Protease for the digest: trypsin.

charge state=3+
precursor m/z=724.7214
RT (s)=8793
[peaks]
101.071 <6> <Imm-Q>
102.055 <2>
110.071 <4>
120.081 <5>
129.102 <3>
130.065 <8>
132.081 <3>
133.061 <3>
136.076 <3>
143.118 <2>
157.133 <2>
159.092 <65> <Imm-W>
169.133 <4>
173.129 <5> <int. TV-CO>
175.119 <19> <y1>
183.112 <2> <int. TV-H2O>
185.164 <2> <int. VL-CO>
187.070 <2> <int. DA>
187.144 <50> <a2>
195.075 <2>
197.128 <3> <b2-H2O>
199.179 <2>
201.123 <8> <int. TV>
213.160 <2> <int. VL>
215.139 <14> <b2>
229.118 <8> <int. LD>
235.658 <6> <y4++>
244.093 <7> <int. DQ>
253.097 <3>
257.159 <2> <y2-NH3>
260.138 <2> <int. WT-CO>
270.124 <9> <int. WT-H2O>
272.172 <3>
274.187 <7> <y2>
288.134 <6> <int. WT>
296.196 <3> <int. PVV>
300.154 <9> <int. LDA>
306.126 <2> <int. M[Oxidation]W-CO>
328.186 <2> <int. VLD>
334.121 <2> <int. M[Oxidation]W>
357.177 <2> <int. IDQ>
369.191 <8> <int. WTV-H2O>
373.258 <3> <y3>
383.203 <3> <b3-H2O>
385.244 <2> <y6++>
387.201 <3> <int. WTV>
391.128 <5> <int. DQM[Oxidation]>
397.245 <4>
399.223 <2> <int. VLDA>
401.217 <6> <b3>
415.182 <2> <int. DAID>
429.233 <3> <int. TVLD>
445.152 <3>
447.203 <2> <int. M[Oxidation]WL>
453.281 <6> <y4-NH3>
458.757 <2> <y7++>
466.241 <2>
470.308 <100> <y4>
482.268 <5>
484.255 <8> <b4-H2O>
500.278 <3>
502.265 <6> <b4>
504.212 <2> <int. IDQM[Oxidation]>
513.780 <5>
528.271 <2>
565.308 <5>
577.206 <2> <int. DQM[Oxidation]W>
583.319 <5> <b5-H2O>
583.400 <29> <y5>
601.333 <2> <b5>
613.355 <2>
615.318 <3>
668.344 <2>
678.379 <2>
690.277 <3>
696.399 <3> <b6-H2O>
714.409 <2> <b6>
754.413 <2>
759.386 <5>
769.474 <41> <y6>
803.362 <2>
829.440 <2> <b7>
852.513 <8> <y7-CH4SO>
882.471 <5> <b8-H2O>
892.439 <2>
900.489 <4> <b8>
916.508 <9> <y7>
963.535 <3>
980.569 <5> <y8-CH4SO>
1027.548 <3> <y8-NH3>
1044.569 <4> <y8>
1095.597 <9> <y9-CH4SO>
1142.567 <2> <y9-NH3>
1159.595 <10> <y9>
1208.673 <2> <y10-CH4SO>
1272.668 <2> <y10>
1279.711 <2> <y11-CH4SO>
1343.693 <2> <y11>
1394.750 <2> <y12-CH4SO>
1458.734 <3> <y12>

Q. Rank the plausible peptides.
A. TLWTVLDAIDQM[Oxidation]WLPVVR
Reliability: 99%

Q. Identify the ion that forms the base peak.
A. Identity of m/z 470.308: y4 - the last 4 residues (PVVR), charge 1+.